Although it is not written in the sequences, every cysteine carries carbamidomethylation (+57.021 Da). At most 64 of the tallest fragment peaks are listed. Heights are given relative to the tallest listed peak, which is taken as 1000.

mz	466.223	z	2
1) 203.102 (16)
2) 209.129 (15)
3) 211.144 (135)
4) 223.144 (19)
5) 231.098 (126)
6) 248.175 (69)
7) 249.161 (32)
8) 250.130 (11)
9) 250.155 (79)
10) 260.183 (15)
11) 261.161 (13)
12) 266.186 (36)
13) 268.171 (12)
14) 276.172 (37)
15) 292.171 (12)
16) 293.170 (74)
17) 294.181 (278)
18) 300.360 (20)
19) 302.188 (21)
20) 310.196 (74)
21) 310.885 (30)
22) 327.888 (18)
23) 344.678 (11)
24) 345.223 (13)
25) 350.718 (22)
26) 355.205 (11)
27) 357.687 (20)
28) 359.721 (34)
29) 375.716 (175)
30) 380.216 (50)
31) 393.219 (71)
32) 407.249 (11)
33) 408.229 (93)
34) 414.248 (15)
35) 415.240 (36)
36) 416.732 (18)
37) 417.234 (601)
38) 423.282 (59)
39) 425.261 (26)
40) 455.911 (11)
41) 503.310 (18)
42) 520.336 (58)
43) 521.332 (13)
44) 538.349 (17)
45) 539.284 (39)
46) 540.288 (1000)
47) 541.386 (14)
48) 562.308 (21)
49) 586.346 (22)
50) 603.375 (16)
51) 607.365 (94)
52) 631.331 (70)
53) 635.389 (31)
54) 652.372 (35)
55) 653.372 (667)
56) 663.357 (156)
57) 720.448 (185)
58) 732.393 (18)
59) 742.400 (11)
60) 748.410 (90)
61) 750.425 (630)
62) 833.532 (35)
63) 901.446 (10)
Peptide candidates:
  T[Phospho]PIFR[Label:13C(6)]PD, probability 0.99
PTMs: phosphorylation on T1 and a heavy SILAC label on R5; Elemental formula: C33[13C]6H61N10O14P; Theoretical neutral mass: 930.4308 Da; Share of listed intensity explained: 70%; Taxon: Homo sapiens
Fragment assignments:
* 211.144 = int(PI)
* 231.098 = y2
* 260.183 = int(R[Label:13C(6)]P)
* 261.161 = int(IF)
* 294.181 = b3-98
* 302.188 = b5-98^2
* 310.196 = int(FR[Label:13C(6)])
* 350.718 = b6-98^2
* 375.716 = y6^2
* 393.219 = y3
* 407.249 = int(FR[Label:13C(6)]P)
* 417.234 = precursor-98^2
* 423.282 = int(IFR[Label:13C(6)])
* 520.336 = int(PIFR[Label:13C(6)])
* 540.288 = y4
* 603.375 = b5-98
* 653.372 = y5
* 750.425 = y6

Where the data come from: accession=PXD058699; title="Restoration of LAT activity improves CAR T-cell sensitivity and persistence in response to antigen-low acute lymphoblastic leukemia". The sample analysed here came from Homo sapiens. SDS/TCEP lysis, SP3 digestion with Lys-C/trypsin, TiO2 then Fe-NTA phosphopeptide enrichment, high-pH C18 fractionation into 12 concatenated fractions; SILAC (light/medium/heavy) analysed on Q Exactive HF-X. The sample: strain: Jurkat (CD22BBz CAR clone) co-incubated with NALM6; material: cells; time: 15 min co-incubation; extract: phosphopeptides (TiO2 and Fe-NTA enrichment); fraction: high pH fraction 6. The proteins had been digested by trypsin. The peptide ions were fragmented by HCD; the mass spectrometer was Q Exactive HF-X.